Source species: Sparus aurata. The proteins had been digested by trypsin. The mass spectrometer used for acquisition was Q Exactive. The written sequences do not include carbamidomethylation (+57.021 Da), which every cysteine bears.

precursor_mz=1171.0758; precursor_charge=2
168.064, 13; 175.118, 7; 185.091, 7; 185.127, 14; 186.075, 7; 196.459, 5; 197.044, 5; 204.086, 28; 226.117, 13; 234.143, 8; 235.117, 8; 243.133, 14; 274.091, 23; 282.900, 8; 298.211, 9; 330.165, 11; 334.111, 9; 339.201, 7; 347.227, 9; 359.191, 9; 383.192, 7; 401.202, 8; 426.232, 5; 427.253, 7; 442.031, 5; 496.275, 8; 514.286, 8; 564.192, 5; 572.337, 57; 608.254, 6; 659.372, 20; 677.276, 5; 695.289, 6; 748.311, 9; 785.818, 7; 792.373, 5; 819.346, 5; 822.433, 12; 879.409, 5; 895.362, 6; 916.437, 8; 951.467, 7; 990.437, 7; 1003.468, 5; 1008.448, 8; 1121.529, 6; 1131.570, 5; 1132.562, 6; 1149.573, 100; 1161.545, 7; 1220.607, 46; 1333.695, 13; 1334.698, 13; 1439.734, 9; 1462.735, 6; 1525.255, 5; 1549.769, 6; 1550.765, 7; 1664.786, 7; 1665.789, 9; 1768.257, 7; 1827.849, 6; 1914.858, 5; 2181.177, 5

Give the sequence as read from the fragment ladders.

The 2+ precursor at m/z 1171.0758 corresponds to a neutral mass of 2340.137 Da.

y-ion series, C-terminus onward, starting at 19.018 (water plus a proton):
y2 234.143: +215.125 = maybe K + S; order not shown
y3 347.227: +113.084 = L/I
y5 572.337: +225.110 = maybe P + Q; order not shown
y6 659.372: +87.035 = S
y7 822.433: +163.061 = Y
y8 951.467: +129.034 = E
y10 1149.573: +198.106 = maybe P + T; order not shown
y11 1220.607: +71.034 = A
y12 1333.695: +113.088 = L/I
y13 1462.735: +129.040 = E
y14 1549.769: +87.034 = S
y15 1664.786: +115.017 = D
y16 1827.849: +163.063 = Y
Last y -> MH+ (whole peptide): 513.30 = a gap of unknown composition

b ladder as read from the N-terminus, with a proton (1.007) as the base:
b2 185.127: +184.120 = maybe A + L/I; order not shown
b3 298.211: +113.084 = L/I
b4 427.253: +129.042 = E
b5 514.286: +87.033 = S
b7 792.373: +278.087 = maybe D + Y, or M + M(+15.99); order not shown
b8 879.409: +87.036 = S
b9 1008.448: +129.039 = E
b10 1121.529: +113.081 = L/I

That gives [gap 184.120]LESYDSELA[gap 198.106]EYS[gap 225.110]L[gap 215.125]; these steps do not settle the rest. Read L as L or I.

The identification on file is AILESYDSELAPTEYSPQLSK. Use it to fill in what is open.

AI weighs 184.121, for the gap of 184.120.
PT weighs 198.100, for the gap of 198.106.
PQ weighs 225.111, for the gap of 225.110.
SK weighs 215.127, for the gap of 215.125.
The whole peptide comes to 2340.137 Da, against 2340.137 measured.

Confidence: very high, 99%
Peak assignments:
SP internal	185.091
b2	185.127
PQ internal	226.117
y2	234.143
LE internal	243.133
b3	298.211
LES internal	330.165
PQL internal	339.201
y3	347.227
SELA internal	401.202
SPQL internal	426.232
b4	427.253
b5-H2O	496.275
b5	514.286
y5	572.337
y6	659.372
b7	792.373
y7	822.433
b8	879.409
y8	951.467
b9-H2O	990.437
b9	1008.448
b10	1121.529
y10-H2O	1131.570
y10	1149.573
y11	1220.607
y12	1333.695
y12 iso1	1334.698
y13	1462.735
y14	1549.769
y14 iso1	1550.765
y15	1664.786
y15 iso1	1665.789
y16	1827.849